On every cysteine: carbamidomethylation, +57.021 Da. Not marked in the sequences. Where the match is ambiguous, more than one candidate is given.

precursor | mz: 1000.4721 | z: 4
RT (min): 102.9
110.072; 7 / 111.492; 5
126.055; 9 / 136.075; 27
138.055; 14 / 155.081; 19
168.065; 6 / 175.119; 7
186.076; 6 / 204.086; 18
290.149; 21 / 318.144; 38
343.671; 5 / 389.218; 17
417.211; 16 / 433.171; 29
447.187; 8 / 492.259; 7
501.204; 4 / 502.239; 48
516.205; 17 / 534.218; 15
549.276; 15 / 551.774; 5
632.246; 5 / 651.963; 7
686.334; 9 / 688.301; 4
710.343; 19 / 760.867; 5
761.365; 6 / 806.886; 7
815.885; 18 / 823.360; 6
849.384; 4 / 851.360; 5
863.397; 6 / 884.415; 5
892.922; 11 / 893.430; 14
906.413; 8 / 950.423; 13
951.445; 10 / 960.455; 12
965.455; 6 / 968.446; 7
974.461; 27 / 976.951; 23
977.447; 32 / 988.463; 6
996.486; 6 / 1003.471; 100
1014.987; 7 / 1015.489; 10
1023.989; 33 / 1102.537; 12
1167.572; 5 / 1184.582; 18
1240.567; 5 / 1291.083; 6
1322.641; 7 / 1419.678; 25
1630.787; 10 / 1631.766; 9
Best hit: EFSHMLSRPVPGYEPGYVPGYDTPGYVPGYHGPGYR (confident, 99%)
Formula: C186H256N46O52S
Monoisotopic mass: 3997.8522 Da
Error: +1.8 ppm
Intensity explained: 74%
Bond coverage: 17 of 35
What each peak is:
- 175.119: y1
- 492.259: y4
- 549.276: y5
- 686.334: y6
- 343.671: y6++
- 906.413: y8
- 1003.471: y9
- 502.239: y9++
- 1102.537: y10
- 551.774: y10++
- 1419.678: y13
- 710.343: y13++
- 760.867: y14++
- 976.951: y18++
- 501.204: b4
- 632.246: b5
- 988.463: b8
- 1184.582: b10
- 815.885: b14++
- 892.922: b16++
- 974.461: b17++
- 1023.989: b18++
- 1240.567: y23-H2O++
- 806.886: b14-H2O++
- 884.415: b16-NH3++
- 965.455: b17-H2O++
- 1014.987: b18-H2O++
- 155.081: internal PG
- 318.144: internal PGY
- 417.211: internal VPGY
- 433.171: internal PGYD
- 447.187: internal PGYE
- 534.218: internal PGYDT
- 110.072: Imm-H
- 136.075: Imm-Y
- 761.365: y14++ isotope
- 893.430: b16++ isotope
- 977.447: y18++ isotope
- 1015.489: b18-H2O++ isotope

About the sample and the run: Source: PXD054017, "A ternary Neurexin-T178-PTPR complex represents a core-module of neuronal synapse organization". Species listed for the study: Mus musculus and Rattus norvegicus. Sample details: material: brain membrane fraction; treatment: none (input membranes); method: Q Exactive HF-X, HCD top25. Protease used: trypsin. The fragments were produced by HCD.